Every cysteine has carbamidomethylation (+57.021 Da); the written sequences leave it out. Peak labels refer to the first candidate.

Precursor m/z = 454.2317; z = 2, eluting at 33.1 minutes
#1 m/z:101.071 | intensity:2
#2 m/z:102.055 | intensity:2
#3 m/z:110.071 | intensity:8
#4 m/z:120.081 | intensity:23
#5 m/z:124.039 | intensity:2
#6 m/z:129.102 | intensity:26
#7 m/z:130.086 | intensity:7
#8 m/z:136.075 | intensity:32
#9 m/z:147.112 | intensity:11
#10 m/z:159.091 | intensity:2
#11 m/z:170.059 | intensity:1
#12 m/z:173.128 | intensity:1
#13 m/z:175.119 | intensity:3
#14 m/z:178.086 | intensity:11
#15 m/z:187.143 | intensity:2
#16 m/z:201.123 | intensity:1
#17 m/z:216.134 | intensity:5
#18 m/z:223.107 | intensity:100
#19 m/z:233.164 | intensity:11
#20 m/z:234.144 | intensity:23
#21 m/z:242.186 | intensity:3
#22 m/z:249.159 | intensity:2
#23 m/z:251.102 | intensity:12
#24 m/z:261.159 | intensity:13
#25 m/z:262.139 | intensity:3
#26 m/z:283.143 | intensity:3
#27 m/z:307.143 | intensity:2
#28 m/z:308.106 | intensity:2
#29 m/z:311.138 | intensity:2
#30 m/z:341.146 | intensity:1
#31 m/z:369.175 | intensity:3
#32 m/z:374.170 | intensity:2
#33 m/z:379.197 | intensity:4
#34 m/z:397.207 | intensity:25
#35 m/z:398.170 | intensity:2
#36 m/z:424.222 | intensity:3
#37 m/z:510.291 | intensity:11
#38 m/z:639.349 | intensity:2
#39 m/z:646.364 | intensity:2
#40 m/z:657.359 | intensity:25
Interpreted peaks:
immonium F	120.08
y1-H2O	129.10
y1-NH3	130.09
immonium Y	136.08
y1	147.11
y2-H2O	216.13
a2	223.11
internal FL-CO	233.16
y2	234.14
b2	251.10
internal FL	261.16
internal YF-CO	283.14
internal YF	311.14
y3-H2O	379.20
y3	397.21
b3	398.17
internal YFL	424.22
y4	510.29
y5-H2O	639.35
y5	657.36
Assignment: SYFLYSK
Probability correct: 99%
Competing matches: none
Mods: none
Calculated mass: 906.4487 Da
Precursor mass error: +0.1 ppm
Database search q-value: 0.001
Measured neutral mass: 906.449 Da
Order not shown by the fragments: S1-Y2

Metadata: The proteins had been digested by trypsin. The mass spectrometer used for acquisition was Q Exactive HF-X.